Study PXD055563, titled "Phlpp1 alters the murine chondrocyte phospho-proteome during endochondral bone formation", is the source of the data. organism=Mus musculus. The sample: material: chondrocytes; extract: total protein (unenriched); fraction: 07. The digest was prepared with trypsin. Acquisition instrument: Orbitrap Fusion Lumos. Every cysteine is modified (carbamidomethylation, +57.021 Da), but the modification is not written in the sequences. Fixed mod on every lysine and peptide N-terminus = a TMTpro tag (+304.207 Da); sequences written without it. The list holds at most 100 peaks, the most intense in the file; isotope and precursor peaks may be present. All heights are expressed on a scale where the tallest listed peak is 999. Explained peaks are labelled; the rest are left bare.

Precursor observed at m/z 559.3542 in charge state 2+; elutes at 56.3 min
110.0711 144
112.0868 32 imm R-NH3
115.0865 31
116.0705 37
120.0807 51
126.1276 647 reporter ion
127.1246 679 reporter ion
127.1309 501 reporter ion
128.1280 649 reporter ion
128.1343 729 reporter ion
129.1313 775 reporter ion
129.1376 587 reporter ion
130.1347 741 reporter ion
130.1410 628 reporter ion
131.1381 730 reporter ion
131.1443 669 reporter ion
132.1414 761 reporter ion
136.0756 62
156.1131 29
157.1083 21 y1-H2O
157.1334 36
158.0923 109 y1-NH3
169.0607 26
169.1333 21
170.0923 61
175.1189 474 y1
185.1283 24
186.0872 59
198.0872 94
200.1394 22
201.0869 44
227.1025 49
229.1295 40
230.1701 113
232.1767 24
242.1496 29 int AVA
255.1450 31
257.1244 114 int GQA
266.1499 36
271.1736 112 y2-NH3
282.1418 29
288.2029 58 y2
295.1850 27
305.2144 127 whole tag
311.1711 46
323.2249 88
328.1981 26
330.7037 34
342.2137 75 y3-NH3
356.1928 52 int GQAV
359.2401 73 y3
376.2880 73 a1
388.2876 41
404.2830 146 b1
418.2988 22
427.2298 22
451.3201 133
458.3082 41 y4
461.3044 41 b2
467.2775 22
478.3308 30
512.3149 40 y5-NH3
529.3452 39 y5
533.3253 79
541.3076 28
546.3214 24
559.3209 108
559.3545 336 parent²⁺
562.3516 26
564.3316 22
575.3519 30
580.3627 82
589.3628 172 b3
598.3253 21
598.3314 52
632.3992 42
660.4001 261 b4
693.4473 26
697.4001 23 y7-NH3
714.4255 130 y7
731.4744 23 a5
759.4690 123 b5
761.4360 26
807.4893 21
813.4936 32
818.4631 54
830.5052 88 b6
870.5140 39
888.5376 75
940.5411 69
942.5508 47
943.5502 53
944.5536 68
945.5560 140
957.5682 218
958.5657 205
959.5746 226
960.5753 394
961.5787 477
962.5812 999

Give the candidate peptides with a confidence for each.
#1 VGQAVALR	0.99

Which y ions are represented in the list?
y1, y2, y3, y4, y5 and y7.